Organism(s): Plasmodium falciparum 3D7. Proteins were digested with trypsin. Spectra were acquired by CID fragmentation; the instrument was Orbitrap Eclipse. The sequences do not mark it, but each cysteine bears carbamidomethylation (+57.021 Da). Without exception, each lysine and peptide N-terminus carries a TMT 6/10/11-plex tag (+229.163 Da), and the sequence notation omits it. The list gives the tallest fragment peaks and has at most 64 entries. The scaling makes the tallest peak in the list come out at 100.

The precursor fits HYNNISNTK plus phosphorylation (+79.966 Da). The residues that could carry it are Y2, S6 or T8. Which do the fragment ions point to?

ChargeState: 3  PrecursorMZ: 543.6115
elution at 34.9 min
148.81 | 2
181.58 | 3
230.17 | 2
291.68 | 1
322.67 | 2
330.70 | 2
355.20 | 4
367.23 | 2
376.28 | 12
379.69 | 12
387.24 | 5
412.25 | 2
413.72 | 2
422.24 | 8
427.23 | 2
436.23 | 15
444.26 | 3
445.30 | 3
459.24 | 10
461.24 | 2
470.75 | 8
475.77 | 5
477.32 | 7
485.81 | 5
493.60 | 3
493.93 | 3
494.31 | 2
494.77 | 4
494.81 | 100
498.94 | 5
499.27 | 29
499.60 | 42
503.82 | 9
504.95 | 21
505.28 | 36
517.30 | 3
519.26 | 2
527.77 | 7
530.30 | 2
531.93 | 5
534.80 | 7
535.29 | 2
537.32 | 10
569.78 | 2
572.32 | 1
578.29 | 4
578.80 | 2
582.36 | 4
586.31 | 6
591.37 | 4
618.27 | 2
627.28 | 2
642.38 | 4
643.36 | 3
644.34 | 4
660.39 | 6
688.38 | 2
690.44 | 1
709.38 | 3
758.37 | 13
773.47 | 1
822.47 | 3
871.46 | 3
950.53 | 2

The modification is placed on S6, which gives HYNNIS(+79.97)NTK. Checked against y2 at 477.32 and y3 at 591.37: S6 fits, no fit for T8. Checked against b4^2 at 379.69, b5^2 at 436.23 and b4 at 758.37: S6 fits, no fit for Y2.

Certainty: near certain, 99%
Annotated peaks: {"y1": 376.28, "y2": 477.32, "y3": 591.37, "b1": 367.23, "b2": 530.30, "b3": 644.34, "b3^2": 322.67, "b4": 758.37, "b4^2": 379.69, "b5": 871.46, "b5^2": 436.23, "b8^2": 627.28, "y4-H3PO4": 660.39, "y4-H3PO4^2": 330.70, "y5-H3PO4": 773.47, "y5-H3PO4^2": 387.24, "y6-H3PO4^2": 444.26, "b5-H2O^2": 427.23, "b6-H3PO4^2": 470.75, "b7-H3PO4^2": 527.77, "b8-H3PO4^2": 578.29, "b8-H2O^2": 618.27, "intact tag": 230.17}